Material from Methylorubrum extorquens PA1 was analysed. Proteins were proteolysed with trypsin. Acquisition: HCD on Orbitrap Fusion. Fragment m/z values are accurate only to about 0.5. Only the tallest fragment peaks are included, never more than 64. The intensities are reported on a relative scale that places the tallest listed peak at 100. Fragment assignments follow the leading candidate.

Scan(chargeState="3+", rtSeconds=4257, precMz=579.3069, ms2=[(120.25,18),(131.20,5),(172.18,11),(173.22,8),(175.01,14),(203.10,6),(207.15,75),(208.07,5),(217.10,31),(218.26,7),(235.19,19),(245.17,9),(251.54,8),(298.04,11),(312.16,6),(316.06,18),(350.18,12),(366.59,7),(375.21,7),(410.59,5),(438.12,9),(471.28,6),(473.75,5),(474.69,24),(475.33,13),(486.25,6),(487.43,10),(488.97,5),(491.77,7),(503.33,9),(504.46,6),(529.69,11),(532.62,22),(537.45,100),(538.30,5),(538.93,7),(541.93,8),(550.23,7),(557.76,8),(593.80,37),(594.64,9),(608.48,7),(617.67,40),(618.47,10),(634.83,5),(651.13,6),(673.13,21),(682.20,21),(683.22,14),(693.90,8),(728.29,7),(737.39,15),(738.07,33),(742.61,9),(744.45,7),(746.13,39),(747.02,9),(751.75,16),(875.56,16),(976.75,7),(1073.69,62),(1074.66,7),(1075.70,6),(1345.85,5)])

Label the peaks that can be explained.
imm. F 120.25; a2 207.15; b2-18 217.10; b2 235.19; b3 350.18; y7^2 438.12; y8^2 488.97; b10^2 532.62; y9^2 537.45; b5 550.23; y10^2 593.80; y12^2 693.90; y13-18^2 742.61; y6 744.45; y13^2 751.75; y7 875.56; y9 1073.69; y9 isotope 1074.66

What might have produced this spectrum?
SFDSIIPTMAEQIRK [firm]

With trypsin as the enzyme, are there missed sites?
Cleavage was missed after R14, for a total of 1.